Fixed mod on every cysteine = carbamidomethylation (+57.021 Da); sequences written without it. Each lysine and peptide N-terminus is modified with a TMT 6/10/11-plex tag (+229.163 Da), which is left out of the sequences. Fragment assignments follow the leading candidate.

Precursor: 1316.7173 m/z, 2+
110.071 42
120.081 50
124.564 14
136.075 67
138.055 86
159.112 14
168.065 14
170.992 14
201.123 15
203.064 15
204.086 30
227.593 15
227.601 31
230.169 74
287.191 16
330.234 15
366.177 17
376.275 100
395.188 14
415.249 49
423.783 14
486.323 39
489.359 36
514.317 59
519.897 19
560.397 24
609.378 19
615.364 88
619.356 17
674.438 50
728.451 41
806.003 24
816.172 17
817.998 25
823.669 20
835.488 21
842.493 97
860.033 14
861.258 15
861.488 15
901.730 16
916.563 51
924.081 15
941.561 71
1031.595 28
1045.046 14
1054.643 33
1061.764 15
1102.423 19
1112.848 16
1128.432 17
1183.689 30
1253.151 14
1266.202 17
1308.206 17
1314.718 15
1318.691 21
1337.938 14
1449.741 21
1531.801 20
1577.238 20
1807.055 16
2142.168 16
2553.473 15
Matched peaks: y1+ at 376.275; y2+ at 489.359; y3+ at 560.397; y4+ at 674.438; y6+ at 916.563; y7+ at 1031.595; y10+ at 1318.691; y11+ at 1449.741; b1+ at 287.191; b3+ at 415.249; b4+ at 514.317; b5+ at 615.364; b6+ at 728.451; b7+ at 842.493; b8+ at 941.561; b9+ at 1054.643; b10+ at 1183.689; b11+ at 1314.718; a2+ at 330.234; a4+ at 486.323; parent-NH3++ at 1308.206; internal-VT at 201.123; whole tag at 230.169
Top hit: GAGVTLNVLEMTADDLENALK
Match confidence: secure, 99%
Lower-ranked matches: none found
Calculated mass: 2631.4195 Da | Bonds covered: 16 of 20 | Precursor neutral mass: 2631.420 Da | Order not shown by the fragments: A2-G3, T12-D14, L16-E17

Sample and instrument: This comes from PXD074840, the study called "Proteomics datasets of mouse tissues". The biological source of the sample is Mus musculus. Tissue-resolved proteome and N-glycoproteome atlas of adult male and female C57BL/6N mice across many tissues. Each tissue was analysed as a TMT 11-plex set of five males and five females plus a pooled reference. Recorded for this sample: strain: C57BL/6N; sex: male and female mixed in TMT set. Enzyme: trypsin. Instrument = Orbitrap Exploris 240; fragmentation = HCD.